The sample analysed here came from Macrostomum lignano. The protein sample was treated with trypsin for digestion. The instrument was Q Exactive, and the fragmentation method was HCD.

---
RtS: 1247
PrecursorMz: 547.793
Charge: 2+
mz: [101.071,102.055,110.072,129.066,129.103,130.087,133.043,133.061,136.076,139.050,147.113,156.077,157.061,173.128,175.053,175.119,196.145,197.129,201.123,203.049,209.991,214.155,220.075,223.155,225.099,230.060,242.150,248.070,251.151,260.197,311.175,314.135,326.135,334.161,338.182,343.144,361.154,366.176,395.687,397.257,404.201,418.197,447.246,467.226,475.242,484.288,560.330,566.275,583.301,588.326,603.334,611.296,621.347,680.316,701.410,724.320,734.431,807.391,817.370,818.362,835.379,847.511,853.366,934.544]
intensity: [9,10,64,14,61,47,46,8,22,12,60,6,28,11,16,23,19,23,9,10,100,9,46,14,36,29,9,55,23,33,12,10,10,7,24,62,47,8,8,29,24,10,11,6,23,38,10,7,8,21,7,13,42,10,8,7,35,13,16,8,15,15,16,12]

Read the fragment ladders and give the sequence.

The precursor is at m/z 547.793, its charge is 2+, and its neutral mass is 1093.571 Da.

From a start of water plus a proton (19.018), the y ions read from the C-terminal end:
y1 147.113: +128.095 = K
y2 260.197: +113.084 = L/I
y3 397.257: +137.060 = H
y4 484.288: +87.031 = S
y5 621.347: +137.059 = H
y6 734.431: +113.084 = L/I
y7 847.511: +113.080 = L/I
y8 934.544: +87.033 = S
Gap between the last y ion and the whole peptide (MH+): 160.03 = C(+57.02)

Beginning at a proton (1.007), read the b ions from the N-terminus:
b2 248.070: +247.063 = a gap, perhaps C(+57.02) + S
b3 361.154: +113.084 = L/I
b5 611.296: +250.142 = a gap, perhaps H + L/I
b7 835.379: +224.083 = a gap, perhaps H + S
End of the b ladder to MH+ - H2O: 241.19 = a gap, perhaps K + L/I

Matched peptide: C[Carbamidomethyl]SLLHSHIK. Calculated mass: 1093.570 Da. The ladders do not distinguish L from I.

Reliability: very high, 99%
Ion assignments: immonium H at 110.07 | y1-H2O at 129.10 | y1-NH3 at 130.09 | a1 at 133.04 | y1 at 147.11 | internal SL-CO at 173.13 | internal SL at 201.12 | a2 at 220.08 | internal LH-CO at 223.16 | internal HS at 225.10 | b2-H2O at 230.06 | b2 at 248.07 | internal LH at 251.15 | y2 at 260.20 | y5++ at 311.18 | internal LHS at 338.18 | b3-H2O at 343.14 | b3 at 361.15 | y3 at 397.26 | b7++ at 418.20 | internal LHSH at 475.24 | y4 at 484.29 | a5 at 583.30 | y5-H2O at 603.33 | b5 at 611.30 | y5 at 621.35 | b6-H2O at 680.32 | y6 at 734.43 | a7 at 807.39 | b7-H2O at 817.37 | b7 at 835.38 | y7 at 847.51 | y8 at 934.54